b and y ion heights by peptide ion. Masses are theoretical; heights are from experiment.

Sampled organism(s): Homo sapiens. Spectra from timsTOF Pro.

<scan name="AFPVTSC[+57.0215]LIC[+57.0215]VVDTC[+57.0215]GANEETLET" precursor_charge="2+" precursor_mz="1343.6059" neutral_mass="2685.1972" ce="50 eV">
<moz>316.166 415.234 516.282 592.282 603.314 721.325 876.428 963.427 989.512 1123.457 1149.543 1248.612 1339.532 1347.680 1438.600 1462.707 1697.699</moz>
<h>78 100 68 69 75 58 58 25 67 33 12 28 28 13 79 74 32</h>
<assignment>"b3" "b4" "b5" "y5" "b6" "y6" "b8" "y9" "b9" "y10" "b10" "b11" "y12" "b12" "y13" "b13" "y15"</assignment>
</scan>

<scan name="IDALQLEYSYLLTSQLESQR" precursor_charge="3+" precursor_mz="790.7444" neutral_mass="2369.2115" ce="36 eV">
<moz>229.118 300.155 303.178 390.210 413.239 424.217 474.741 519.252 541.298 632.336 654.382 760.395 783.425 847.427 915.468 946.488 948.474 979.497 1033.520 1061.559 1071.557 1174.643 1196.583</moz>
<h>52 54 100 64 59 77 9 80 40 86 45 53 46 75 38 48 82 24 38 71 23 58 40</h>
<assignment>"b2" "b3" "y2" "y3" "b4" "y7++" "y8++" "y4" "b5" "y5" "b6" "y6" "b7" "y7" "y15++" "b8" "y8" "y16++" "b9" "y9" "y18++" "y10" "b10"</assignment>
</scan>

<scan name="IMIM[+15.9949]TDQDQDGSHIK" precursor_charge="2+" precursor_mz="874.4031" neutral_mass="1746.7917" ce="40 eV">
<moz>245.132 358.216 397.256 484.288 505.251 541.309 656.336 721.326 784.395 899.422 964.411 1027.480 1142.507 1207.497 1243.555 1390.590</moz>
<h>100 82 64 56 78 46 47 47 56 50 22 28 23 19 92 24</h>
<assignment>"b2" "b3" "y3" "y4" "b4" "y5" "y6" "b6" "y7" "y8" "b8" "y9" "y10" "b10" "y11" "y12"</assignment>
</scan>

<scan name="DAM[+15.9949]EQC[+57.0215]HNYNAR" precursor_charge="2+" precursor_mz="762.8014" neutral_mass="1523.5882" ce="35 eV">
<moz>360.199 463.149 523.262 591.208 637.305 774.364 934.395 1002.340 1062.453 1191.496</moz>
<h>100 48 51 91 88 49 44 33 45 53</h>
<assignment>"y3" "b4" "y4" "b5" "y5" "y6" "y7" "b8" "y8" "y9"</assignment>
</scan>

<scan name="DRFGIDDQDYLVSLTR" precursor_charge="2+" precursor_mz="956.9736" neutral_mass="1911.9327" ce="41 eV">
<moz>476.225 704.336 819.363 851.499 1062.449 1209.611 1225.512</moz>
<h>62 70 88 95 100 30 60</h>
<assignment>"b4" "b6" "b7" "y7" "b9" "y10" "b10"</assignment>
</scan>

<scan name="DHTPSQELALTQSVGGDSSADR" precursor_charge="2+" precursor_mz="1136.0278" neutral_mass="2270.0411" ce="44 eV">
<moz>354.141 535.247 666.284 795.327 908.411 979.448 1078.476 1179.524</moz>
<h>74 66 100 49 14 62 37 29</h>
<assignment>"b3" "y5" "b6" "b7" "b8" "b9" "y11" "y12"</assignment>
</scan>

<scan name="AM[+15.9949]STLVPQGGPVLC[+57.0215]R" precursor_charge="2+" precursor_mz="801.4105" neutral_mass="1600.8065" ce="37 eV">
<moz>219.080 306.112 335.150 407.159 448.234 520.244 547.302 619.312 644.355 701.376 716.365 758.398 844.423 886.456 901.445 958.466 983.509 1082.578 1195.662 1383.741</moz>
<h>38 39 33 33 17 89 13 76 33 89 18 26 20 27 24 15 100 44 21 21</h>
<assignment>"b2" "b3" "y2" "b4" "y3" "b5" "y4" "b6" "y5" "y6" "b7" "y7" "b8" "y8" "b9" "b10" "y9" "y10" "y11" "y13"</assignment>
</scan>

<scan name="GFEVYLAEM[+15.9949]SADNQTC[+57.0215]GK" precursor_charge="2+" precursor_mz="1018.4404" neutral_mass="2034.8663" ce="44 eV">
<moz>204.134 205.097 334.140 364.165 433.208 465.213 593.271 596.271 707.314 709.356 780.393 822.341 893.378 909.435 980.410 1056.471 1127.446 1143.503 1256.488 1327.525 1329.567 1440.609 1443.610 1571.668</moz>
<h>17 22 89 54 100 48 39 72 50 62 45 36 42 44 30 21 15 28 29 36 32 32 7 9</h>
<assignment>"y2" "b2" "b3" "y3" "b4" "y4" "y5" "b5" "y6" "b6" "b7" "y7" "y8" "b8" "y9" "b9" "y10" "b10" "y11" "y12" "b12" "y13" "b13" "b14"</assignment>
</scan>